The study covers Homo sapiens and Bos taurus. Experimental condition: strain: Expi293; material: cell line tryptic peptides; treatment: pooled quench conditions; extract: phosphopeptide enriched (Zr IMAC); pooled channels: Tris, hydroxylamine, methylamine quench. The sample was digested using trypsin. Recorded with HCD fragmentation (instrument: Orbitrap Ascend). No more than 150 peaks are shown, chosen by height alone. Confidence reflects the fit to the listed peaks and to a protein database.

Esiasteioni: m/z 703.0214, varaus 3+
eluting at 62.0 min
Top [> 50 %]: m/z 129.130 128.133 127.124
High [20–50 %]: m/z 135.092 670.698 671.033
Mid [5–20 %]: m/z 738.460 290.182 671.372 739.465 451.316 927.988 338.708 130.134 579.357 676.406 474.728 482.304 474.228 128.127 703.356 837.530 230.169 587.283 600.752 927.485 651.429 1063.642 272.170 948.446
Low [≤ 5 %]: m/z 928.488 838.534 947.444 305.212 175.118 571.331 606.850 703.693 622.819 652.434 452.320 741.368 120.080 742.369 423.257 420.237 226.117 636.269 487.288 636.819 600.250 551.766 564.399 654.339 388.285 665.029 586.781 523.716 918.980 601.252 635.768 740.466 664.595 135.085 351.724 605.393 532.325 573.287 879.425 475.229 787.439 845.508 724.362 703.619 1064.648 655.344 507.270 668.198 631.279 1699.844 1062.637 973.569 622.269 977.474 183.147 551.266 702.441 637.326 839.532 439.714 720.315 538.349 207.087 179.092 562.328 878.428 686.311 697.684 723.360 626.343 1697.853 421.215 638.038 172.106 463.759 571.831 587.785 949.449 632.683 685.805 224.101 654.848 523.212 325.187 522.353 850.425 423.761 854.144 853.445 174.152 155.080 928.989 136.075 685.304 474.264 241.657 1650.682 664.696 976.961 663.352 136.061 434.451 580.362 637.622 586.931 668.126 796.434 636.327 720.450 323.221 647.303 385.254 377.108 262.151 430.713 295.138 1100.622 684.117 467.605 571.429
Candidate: (+304.21)-DSFSHS(+79.97)PGAVSSLK(+304.21)
How sure: 99%
Other possibilities: n/a
Molecular formula: C77[13C]14H146N19[15N]4O31P; Matched intensity: 52%; Taxon: Homo sapiens; Observed mass: 2106.042 Da; Residues the ladder does not order: P7-G8
Ion assignments: 120.080 Imm-F; 127.124 reporter ion; 128.127 reporter ion; 128.133 reporter ion; 129.130 reporter ion; 130.134 reporter ion; 226.117 internal PGA; 305.212 whole tag; 420.237 b1; 430.713 b5-H2O^2; 439.714 b5^2; 451.316 y1; 452.320 y1 13C; 474.228 b6-H3PO4^2; 474.728 b6-H3PO4^2 13C; 475.229 b6-H3PO4^2 13C2; 507.270 b2; 523.212 b6^2; 551.266 b8-H3PO4^2; 564.399 y2; 586.781 b9-H3PO4^2; 600.250 b8^2; 626.343 a3; 635.768 b9^2; 636.269 b9^2 13C; 636.327 b3-H2O; 651.429 y3; 652.434 y3 13C; 654.339 b3; 655.344 b3 13C; 685.304 b10^2; 685.805 b10^2 13C; 686.311 b10^2 13C2; 720.450 y4-H2O; 723.360 b4-H2O; 738.460 y4; 739.465 y4 13C; 740.466 y4 13C2; 741.368 b4; 742.369 b4 13C; 837.530 y5; 838.534 y5 13C; 839.532 y5 13C2; 850.425 a5; 878.428 b5; 947.444 b6-H3PO4; 948.446 b6-H3PO4 13C; 949.449 b6-H3PO4 13C2; 1062.637 y8